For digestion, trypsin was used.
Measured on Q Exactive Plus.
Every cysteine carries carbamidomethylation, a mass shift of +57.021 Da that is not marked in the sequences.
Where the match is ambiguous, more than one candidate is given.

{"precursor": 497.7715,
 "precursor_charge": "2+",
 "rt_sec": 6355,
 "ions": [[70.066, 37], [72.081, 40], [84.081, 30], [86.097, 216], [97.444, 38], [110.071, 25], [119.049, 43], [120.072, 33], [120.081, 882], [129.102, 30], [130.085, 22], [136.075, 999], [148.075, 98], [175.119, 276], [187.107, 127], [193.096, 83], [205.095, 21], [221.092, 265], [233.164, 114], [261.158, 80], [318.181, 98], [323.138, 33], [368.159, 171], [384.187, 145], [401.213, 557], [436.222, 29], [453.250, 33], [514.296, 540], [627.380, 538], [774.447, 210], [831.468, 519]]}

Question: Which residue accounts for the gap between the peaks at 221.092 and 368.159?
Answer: Measured gap 147.067 versus residue mass 147.068: a match to phenylalanine (F).

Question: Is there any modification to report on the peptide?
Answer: No modifications to list.

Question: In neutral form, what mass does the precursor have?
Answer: 993.528 Da; that is (m/z − 1.00728) times 2.

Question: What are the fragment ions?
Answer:
ion	m/z
y1 +R	175.12
y3 +PE	401.21
y4 +L	514.30
y5 +L	627.38
y6 +F	774.45
y7 +G	831.47
b2 +YG	221.09
b3 +F	368.16
y3-NH3	384.19
a2	193.10
internal GF	205.10
internal FL-CO	233.16
internal FL	261.16
internal GFL	318.18
imm. P	70.07
imm. L/I	86.10
imm. F	120.08
imm. Y	136.08

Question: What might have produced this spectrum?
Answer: YGFLLPER
Reliability: secure

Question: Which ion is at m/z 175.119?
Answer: The annotation at m/z 175.119 is y1, which stands for the last residue (R), charge 1+.